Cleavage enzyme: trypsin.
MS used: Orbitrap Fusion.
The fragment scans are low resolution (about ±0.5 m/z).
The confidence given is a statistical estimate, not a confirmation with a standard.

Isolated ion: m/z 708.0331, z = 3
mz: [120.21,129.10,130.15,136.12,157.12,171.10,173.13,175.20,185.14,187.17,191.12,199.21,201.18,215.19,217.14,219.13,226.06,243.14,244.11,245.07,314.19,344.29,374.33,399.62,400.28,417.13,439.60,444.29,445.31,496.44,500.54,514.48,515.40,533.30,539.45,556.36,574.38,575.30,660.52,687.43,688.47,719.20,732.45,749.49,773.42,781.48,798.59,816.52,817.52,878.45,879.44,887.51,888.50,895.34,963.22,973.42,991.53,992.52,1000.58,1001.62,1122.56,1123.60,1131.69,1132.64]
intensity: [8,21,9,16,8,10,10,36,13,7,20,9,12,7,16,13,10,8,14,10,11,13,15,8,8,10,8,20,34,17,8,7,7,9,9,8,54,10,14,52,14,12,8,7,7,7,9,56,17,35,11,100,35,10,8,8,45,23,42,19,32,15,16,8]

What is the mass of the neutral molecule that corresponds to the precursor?
Taking the proton mass 1.00728 off the m/z and then multiplying by 3 gives 2121.077 Da.

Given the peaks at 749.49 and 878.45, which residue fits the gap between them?
Difference 128.96, in line with glutamate (E) (residue mass 129.04).

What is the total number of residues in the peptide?
Residue count: 19.

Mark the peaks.
120.21: F immonium
157.12: y1-H2O
175.20: y1
191.12: a2
201.18: b2-H2O
219.13: b2
344.29: y6^2
374.33: y3
439.60: b8^2
444.29: b4-H2O or y8^2
445.31: y4
496.44: b9^2
533.30: b5
556.36: y5-H2O
574.38: y5
575.30: y5 M+1
687.43: y6
688.47: y6 M+1
732.45: b7-NH3
749.49: b7
798.59: y7-H2O
816.52: y7
817.52: y7 M+1
878.45: b8
879.44: b8 M+1
887.51: y8
888.50: y8 M+1
895.34: y16^2
973.42: b9-H2O
991.53: b9
992.52: b9 M+1
1000.58: y9
1001.62: y9 M+1
1122.56: b10
1123.60: b10 M+1
1131.69: y10
1132.64: y10 M+1

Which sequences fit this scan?
- AFDKASEELMIAEIEAAKR, confident, 99%

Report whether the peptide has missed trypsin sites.
n = 2; after K4 and K18.

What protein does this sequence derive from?
Chorismate synthase (aroC, A0QWQ9), residues 195 to 213.

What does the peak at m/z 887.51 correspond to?
That peak, m/z 887.51, is y8: the last 8 residues (AEIEAAKR), charge 1+.